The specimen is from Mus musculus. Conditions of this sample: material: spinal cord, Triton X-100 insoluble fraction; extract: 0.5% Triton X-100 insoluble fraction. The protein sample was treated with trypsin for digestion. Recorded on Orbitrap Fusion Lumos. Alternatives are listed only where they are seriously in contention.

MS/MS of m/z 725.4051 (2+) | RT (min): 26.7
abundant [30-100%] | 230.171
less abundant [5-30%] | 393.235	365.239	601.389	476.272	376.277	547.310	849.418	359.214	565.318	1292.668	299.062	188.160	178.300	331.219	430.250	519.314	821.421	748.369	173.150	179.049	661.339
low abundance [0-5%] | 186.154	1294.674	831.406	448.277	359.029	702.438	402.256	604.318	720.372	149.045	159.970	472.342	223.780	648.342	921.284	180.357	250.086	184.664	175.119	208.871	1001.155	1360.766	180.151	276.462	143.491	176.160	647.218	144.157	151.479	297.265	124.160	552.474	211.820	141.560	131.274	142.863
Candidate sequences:
1. [TMT6plex]-EASSGSTPQK[TMT6plex], 99%
Molecular formula: C55[13C]8H106N14[15N]2O22
Monoisotopic mass: 1448.7877 Da
Error: +5.5 ppm
Matched intensity: 48%
Backbone bonds with an ion: 7 of 9
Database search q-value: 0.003
Species: Mus musculus
Neutral mass: 1448.796 Da
Fragment ions: cleaved tag = 230.171; a1 = 331.219; b1 = 359.214; y1 = 376.277; a2 = 402.256; b2 = 430.250; y3 = 601.389; b4 = 604.318; b5 = 661.339; y4 = 702.438; a6 = 720.372; b6 = 748.369; a7 = 821.421; b7-18 = 831.406; b7 = 849.418